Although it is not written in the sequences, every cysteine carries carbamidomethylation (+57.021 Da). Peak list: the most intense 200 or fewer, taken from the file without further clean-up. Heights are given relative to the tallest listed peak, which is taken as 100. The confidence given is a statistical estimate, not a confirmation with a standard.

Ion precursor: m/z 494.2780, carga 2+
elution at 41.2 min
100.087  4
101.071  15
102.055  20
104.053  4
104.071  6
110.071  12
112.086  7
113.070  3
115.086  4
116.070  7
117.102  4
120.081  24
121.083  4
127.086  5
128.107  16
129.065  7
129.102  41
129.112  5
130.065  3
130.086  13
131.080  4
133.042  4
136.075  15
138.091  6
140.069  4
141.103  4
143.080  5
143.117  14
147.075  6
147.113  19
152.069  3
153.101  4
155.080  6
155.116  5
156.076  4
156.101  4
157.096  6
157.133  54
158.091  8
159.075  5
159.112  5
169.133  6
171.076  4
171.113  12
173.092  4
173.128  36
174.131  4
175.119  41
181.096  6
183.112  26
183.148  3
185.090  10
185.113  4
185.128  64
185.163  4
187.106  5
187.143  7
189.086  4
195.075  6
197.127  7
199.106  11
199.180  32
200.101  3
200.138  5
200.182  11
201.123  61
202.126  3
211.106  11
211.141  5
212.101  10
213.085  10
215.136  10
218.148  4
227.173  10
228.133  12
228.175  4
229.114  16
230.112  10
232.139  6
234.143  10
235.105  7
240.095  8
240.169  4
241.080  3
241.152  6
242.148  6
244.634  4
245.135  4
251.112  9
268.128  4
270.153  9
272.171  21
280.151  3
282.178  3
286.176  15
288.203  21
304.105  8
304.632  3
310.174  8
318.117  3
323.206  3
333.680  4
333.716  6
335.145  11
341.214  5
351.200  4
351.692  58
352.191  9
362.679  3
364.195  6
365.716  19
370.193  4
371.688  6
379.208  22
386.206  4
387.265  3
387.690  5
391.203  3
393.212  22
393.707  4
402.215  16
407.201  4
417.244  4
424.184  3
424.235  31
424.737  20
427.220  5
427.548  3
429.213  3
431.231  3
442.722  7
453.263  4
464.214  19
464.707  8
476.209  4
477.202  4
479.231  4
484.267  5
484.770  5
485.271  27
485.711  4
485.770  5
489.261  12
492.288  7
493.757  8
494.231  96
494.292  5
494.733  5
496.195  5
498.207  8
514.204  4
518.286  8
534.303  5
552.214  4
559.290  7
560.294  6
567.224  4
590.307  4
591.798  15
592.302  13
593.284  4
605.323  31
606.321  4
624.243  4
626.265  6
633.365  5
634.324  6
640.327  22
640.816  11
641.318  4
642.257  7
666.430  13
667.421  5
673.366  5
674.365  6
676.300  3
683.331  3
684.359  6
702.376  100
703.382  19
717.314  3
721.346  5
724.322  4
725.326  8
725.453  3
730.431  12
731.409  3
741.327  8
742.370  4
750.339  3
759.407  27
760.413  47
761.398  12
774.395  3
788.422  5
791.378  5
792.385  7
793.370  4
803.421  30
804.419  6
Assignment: ALTPSTEIR - confident, 99%
Modifications: none; Explained intensity: 27%; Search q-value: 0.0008; Taxon: Marchantia polymorpha; Stretches of unproven order: A1-L2, S5-T6
Peaks accounted for:
- immonium E, 102.06
- immonium R-NH3, 112.09
- immonium R, 129.11
- a2, 157.13
- y1-NH3, 158.09
- y1, 175.12
- b2, 185.13
- b3, 286.18
- y2, 288.20
- y6(2+), 351.69
- y6(2+)+i, 352.19
- y7-H2O(2+), 393.21
- y7-NH3(2+), 393.71
- y7(2+), 402.22
- y3, 417.24
- parent-H2O(2+), 485.27
- parent-H2O(2+)+i, 485.77
- y5, 605.32
- y5+i, 606.32
- y6-H2O, 684.36
- y6, 702.38
- y6+i, 703.38
- y7, 803.42
- y7+i, 804.42

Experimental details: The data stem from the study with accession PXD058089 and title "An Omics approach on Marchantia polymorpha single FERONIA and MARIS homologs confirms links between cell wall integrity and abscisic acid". Origin (species): Marchantia polymorpha. The sample: run type: fraction series; material: thallus with rhizoids; pooled conditions: Tak-1, Tak-2, Mpfer-1, Mpmri-1; extract: strong cation exchange fractionation; fraction: SCX fraction 6. Proteins were digested with trypsin. Fragmentation was carried out by HCD, with Q Exactive Plus as the instrument.